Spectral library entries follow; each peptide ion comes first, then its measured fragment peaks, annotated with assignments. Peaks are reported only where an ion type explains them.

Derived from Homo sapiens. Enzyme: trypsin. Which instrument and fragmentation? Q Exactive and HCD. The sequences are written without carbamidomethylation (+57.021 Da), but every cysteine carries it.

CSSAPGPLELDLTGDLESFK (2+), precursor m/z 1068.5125
'120.081': 5 [imm. F]
'129.102': 3 [y1-18]
'133.043': 13 [a1]
'147.113': 5 [y1]
'215.140': 5 [int(LT)]
'229.119': 2 [int(LD)]
'248.070': 13 [b2]
'294.181': 5 [y2]
'317.092': 21 [b3-18]
'335.103': 16 [b3]
'365.219': 5 [int(PGPL)]
'378.145': 5 [a4]
'381.213': 8 [y3]
'388.128': 36 [b4-18]
'397.207': 2 [int(GPLE)]
'406.138': 17 [b4]
'494.260': 8 [int(PGPLE)]
'510.252': 2 [y4]
'542.201': 2 [b6-18]
'607.341': 5 [int(PGPLEL)]
'623.338': 8 [y5]
'639.255': 3 [b7-18]
'780.401': 6 [y14-17^2]
'788.905': 3 [y14^2]
'795.385': 18 [y7]
'817.427': 2 [y15^2]
'865.946': 100 [y16^2]
'896.440': 12 [y8]
'899.395': 3 [b9]
'901.471': 14 [y17^2]
'1009.528': 12 [y9]
'1124.545': 14 [y10]
'1237.631': 13 [y11]
'1366.653': 11 [y12]
'1576.809': 12 [y14]
'1633.808': 8 [y15]
'1730.884': 49 [y16]
ID confidence: 99%

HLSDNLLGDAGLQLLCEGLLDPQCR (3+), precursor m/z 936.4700
'101.072': 3 [imm. Q]
'133.043': 4 [imm. C(cam)]
'175.119': 5 [y1]
'242.150': 4 [int(LQ)]
'284.195': 2 [int(LLG)]
'326.170': 4 [int(LDP)]
'335.148': 3 [y2]
'347.102': 8 [int(CEG)]
'439.255': 3 [int(LLDP)]
'460.182': 3 [int(LCEG)]
'538.253': 2 [b11-18^2]
'547.267': 8 [b11^2]
'560.261': 100 [y4]
'603.807': 9 [b12^2]
'667.835': 8 [b13^2]
'675.287': 52 [y5]
'680.330': 10 [b6]
'724.381': 20 [b14^2]
'788.369': 21 [y6]
'793.412': 13 [b7]
'901.454': 3 [y7]
'958.477': 25 [y8]
'965.466': 10 [b9]
'1036.498': 9 [b10]
'1087.514': 15 [y9]
'1093.528': 16 [b11]
'1164.564': 3 [b22-17^2]
'1188.606': 3 [b12-18]
'1206.609': 15 [b12]
'1247.545': 19 [y10]
'1334.647': 11 [b13]
'1360.627': 9 [y11]
'1447.727': 12 [b14]
'1473.693': 4 [y12]
'1560.815': 14 [b15]
ID confidence: 99%

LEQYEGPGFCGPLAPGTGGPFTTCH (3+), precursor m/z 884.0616
'101.071': 10 [imm. Q]
'110.072': 5 [imm. H]
'120.081': 23 [imm. F]
'136.076': 23 [imm. Y]
'155.081': 11 [int(GP)]
'156.076': 7 [y1]
'185.128': 4 [int(LA)]
'215.139': 26 [a2]
'243.133': 6 [b2]
'268.164': 5 [int(GPL)]
'339.202': 5 [int(GPLA)]
'371.192': 18 [b3]
'518.204': 5 [y4]
'534.252': 5 [b4]
'557.242': 20 [y11-18^2]
'566.247': 62 [y11^2]
'601.766': 12 [y12^2]
'663.292': 14 [b5]
'762.321': 13 [y6]
'819.344': 4 [y7]
'874.398': 15 [b8]
'876.373': 29 [y8]
'1113.477': 10 [y11-18]
'1131.486': 100 [y11]
'1202.525': 4 [y12]
'1238.506': 7 [b11]
ID confidence: 99%

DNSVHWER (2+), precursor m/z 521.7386
'110.072': 15 [imm. H]
'175.119': 34 [y1]
'202.083': 10 [a2]
'230.078': 32 [b2]
'299.097': 28 [b3-18]
'304.163': 14 [y2]
'314.153': 26 [y4^2]
'317.110': 13 [b3]
'407.202': 12 [y6^2]
'455.715': 8 [y7-17^2]
'464.229': 12 [y7^2]
'490.240': 38 [y3]
'513.226': 25 [precursor-17^2]
'627.299': 100 [y4]
'726.363': 28 [y5]
'813.402': 27 [y6]
ID confidence: 99%